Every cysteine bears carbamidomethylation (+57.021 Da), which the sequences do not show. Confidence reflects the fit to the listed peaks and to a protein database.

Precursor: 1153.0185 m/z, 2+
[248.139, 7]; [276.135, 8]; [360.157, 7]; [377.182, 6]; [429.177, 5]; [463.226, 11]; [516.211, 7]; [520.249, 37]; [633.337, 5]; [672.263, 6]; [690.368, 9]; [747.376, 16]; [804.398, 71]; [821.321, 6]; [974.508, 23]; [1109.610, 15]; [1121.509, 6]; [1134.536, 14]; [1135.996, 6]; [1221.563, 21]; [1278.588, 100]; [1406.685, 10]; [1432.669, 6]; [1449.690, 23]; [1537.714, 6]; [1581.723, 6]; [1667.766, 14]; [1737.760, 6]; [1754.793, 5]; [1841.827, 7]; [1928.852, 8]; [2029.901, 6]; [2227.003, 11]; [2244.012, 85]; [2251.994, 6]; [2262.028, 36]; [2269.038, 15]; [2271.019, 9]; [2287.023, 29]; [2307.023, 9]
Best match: QFTSSSSMK(carb)GSCGIGGGIGGGSSR
Conf.: high, 90%
Also possible: none in contention
Molecular formula: C90H149N31O36S2
Order not shown by the fragments: Q1-F2, S7-M8, G13-I14, G20-R24
Annotated peaks: 1278.588 y15 | 804.398 y10 | 520.249 y6 | 974.508 y12 | 1449.690 y16 | 1221.563 y14 | 747.376 y9 | 1134.536 y13 | 1667.766 y18 | 463.226 y5 | 276.135 b2 | 1928.852 y21 | 1841.827 y20 | 248.139 a2 | 360.157 b3-NH3 | 377.182 b3 | 1432.669 y16-NH3 | 2029.901 y22 | 1737.760 y19-NH3 | 633.337 y7 | 1754.793 y19

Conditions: The sample is from Enterobacter cloacae. The sample: strain: ATCC 23355; material: cell lysate; extract: streptavidin enrichment of click-labelled proteins. Proteolysis: trypsin. Spectra from Q Exactive Plus. The software merged each recognised isotope cluster into one peak at charge 1.